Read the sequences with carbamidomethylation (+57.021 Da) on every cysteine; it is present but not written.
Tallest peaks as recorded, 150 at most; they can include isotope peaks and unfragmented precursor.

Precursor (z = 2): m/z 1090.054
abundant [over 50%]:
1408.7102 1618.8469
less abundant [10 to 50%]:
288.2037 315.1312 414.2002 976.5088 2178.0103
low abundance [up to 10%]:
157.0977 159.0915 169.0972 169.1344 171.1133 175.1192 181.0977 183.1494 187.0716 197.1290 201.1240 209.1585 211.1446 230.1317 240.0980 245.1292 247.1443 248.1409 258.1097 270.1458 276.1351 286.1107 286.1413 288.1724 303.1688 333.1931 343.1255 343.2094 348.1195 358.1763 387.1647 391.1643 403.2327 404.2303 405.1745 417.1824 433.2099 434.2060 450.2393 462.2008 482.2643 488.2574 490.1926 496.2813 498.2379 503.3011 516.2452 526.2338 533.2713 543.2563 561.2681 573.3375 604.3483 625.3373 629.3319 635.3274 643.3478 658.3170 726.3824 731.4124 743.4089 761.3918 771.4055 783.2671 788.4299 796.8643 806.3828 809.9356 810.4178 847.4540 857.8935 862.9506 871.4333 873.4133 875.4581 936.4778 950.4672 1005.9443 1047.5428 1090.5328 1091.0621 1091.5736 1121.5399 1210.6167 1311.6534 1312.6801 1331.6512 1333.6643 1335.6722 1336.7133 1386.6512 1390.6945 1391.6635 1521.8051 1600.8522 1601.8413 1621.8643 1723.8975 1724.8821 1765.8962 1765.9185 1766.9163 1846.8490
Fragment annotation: 175.12 (y1 +R); 288.20 (y2 +L); 403.23 (y3 +D); 573.34 (y5 +GL); 731.41 (y7 +SA); 788.43 (y8 +G); 875.46 (y9 +S); 976.51 (y10 +T); 1047.54 (y11 +A); 1210.62 (y12 +Y); 1311.65 (y13 +T); 1408.71 (y14 +P); 1521.81 (y15 +L); 761.39 (y15 2+); 1618.85 (y16 +P); 809.94 (y16 2+); 1765.92 (y17 +F); 157.10 (b2 +VG); 286.14 (b3 +E); 414.20 (b4 +Q); 561.27 (b5 +F); 658.32 (b6 +P); 771.41 (b7 +L); 1390.69 (y14-H2O); 1600.85 (y16-H2O); 543.26 (b5-H2O); 533.27 (a5); 743.41 (a7); 171.11 (int(GL)); 183.15 (int(PL-CO)); 187.07 (int(GE)); 211.14 (int(PL)); 240.10 (int(EQ-H2O)); 245.13 (int(FP)); 248.14 (int(QF-CO)); 258.11 (int(EQ)); 276.14 (int(QF)); 315.13 (int(GEQ)); 387.16 (int(EQF-H2O)); 405.17 (int(EQF)); 433.21 (int(PTYA)); 462.20 (int(GEQF)); 643.35 (int(PLPTYA)); 1766.92 (y17 isotope)
Ranked matches: {"VGEQFPLPTYATSGSAGLDLR": 0.99}
Theoretical neutral mass: 2178.0957 Da
Matched intensity: 73%
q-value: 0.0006
Source protein: Deoxyuridine 5'-triphosphate nucleotidohydrolase (dut, A0ABD0BMW9)
Location: 14-34
Observed mass: 2178.093 Da
Order taken from the database: V1-G2, S15-A16, G17-L18

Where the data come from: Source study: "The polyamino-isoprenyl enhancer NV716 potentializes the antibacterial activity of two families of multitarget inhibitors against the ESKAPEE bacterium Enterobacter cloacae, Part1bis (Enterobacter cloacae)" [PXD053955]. Biological source: Enterobacter cloacae. Sample details: strain: ATCC 23355; material: cell lysate; extract: streptavidin enrichment of click-labelled proteins. Protease: trypsin. Instrument | Q Exactive Plus. Peaks come from MaxQuant's processed lists, in which most multiply charged fragments are given as 1+.